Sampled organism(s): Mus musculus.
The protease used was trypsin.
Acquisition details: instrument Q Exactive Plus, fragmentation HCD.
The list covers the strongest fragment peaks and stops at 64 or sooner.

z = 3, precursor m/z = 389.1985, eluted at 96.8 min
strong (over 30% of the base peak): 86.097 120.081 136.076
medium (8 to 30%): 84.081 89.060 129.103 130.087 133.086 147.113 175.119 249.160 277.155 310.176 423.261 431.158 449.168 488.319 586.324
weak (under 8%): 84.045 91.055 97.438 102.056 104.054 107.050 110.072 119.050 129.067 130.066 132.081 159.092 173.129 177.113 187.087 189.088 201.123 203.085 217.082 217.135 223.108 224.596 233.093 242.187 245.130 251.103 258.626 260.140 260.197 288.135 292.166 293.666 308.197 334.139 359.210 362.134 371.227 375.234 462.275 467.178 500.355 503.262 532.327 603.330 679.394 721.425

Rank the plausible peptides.
ESYSIYIYK
Confidence in the match: almost certain

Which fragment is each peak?
immonium Y (136.076); immonium L/I (86.097); y1 (147.113); y2 (310.176); immonium K-NH3 (84.081); y1-H2O (129.103); internal IY-CO (249.160); y1-NH3 (130.087); y3 (423.261); y4 (586.324); internal IY (277.155); b4-H2O (449.168); internal SY-H2O (233.093); b2 (217.082); internal SY-CO (223.108); a2 (189.088); b3-H2O (362.134); internal SI-CO (173.129); immonium E-H2O (84.045); internal SI (201.123); y2-H2O (292.166); a1 (102.056); y4++ (293.666); internal SY (251.103); b4 (467.178)

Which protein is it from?
Histone H2B type 1-A (H2bc1, P70696), residues 37 to 45.